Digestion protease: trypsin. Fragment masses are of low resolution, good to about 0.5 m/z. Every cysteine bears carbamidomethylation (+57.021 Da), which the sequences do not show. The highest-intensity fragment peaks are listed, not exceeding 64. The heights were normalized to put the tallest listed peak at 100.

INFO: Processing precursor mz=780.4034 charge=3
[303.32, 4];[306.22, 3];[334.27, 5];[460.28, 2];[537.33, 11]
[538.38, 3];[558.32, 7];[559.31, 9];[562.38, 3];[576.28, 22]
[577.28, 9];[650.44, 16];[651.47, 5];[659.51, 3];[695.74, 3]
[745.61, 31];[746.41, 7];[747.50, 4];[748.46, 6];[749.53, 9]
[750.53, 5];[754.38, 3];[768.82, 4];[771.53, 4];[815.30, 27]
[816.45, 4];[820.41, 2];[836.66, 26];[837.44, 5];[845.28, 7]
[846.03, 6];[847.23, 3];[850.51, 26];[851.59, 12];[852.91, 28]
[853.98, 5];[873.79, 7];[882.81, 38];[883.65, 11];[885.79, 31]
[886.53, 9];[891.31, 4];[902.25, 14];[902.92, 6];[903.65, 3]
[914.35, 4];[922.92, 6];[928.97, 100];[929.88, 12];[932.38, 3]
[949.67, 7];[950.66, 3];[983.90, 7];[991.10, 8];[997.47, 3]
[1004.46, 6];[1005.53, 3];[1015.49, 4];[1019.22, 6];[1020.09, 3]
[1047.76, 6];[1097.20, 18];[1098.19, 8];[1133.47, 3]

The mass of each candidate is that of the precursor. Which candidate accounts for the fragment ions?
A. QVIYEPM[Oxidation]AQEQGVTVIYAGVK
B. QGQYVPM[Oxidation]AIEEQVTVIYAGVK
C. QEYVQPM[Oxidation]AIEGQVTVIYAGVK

B, peptide QGQYVPM[Oxidation]AIEEQVTVIYAGVK.

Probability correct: 0.99
Fragment annotation: y_16++ at 882.81 | b_13++ at 745.61 | y_8 at 850.51 | b_15-H2O++ at 836.66 | b_5 at 576.28 | b_20++ or y_20-H2O++ at 1097.20 | y_6 at 650.44 | b_16++ at 902.25 | y_8 iso1 at 851.59 | y_5 at 537.33 | y_7 at 749.53 | b_5-NH3 at 559.31 | b_5 iso1 at 577.28 | y_9 at 949.67 | b_9 at 1004.46 | y_6 iso1 at 651.47 | y_7 iso1 at 750.53 | y_3 at 303.32 | y_5 iso1 at 538.38 | b_9 iso1 at 1005.53 | y_9 iso1 at 950.66 | b_10 at 1133.47 | b_7 at 820.41